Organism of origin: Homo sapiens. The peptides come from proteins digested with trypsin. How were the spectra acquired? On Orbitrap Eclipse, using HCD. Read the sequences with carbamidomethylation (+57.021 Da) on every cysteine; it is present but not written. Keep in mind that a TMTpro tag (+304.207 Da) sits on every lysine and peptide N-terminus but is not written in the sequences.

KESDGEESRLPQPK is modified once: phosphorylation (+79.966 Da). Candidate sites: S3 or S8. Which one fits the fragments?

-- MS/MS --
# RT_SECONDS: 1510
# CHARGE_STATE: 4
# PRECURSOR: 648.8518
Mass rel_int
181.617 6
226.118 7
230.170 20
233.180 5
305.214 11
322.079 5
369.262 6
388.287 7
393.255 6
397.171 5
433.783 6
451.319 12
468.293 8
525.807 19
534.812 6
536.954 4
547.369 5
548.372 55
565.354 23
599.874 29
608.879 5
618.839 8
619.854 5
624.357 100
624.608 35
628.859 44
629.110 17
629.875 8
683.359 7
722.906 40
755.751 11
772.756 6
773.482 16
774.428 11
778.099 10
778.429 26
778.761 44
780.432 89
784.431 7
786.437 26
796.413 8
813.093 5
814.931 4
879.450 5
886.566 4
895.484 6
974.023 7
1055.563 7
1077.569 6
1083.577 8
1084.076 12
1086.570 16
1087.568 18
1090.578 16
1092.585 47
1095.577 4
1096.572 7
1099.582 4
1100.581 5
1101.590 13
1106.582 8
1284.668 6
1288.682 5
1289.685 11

So it is S3: KES[Phospho]DGEESRLPQPK. Modification at S3 explains y7++ at 565.354, y8++ at 629.875 and y10++ at 722.906; modification at S8 does not.

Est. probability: 99%
Labelled peaks: 226.118: internal PQ, 305.214: tag ion, 369.262: b1++, 433.783: b2++, 451.319: y1, 468.293: b3-H3PO4++, 525.807: b4-H3PO4++, 548.372: y2, 565.354: y7++, 618.839: b6-H3PO4++, 624.357: precursor-H3PO4++++, 624.608: precursor-H3PO4++++ 13C, 629.875: y8++, 683.359: b7-H3PO4++, 722.906: y10++, 773.482: y4, 814.931: y12-H3PO4++, 879.450: y13-H3PO4++, 886.566: y5, 974.023: b12-H3PO4++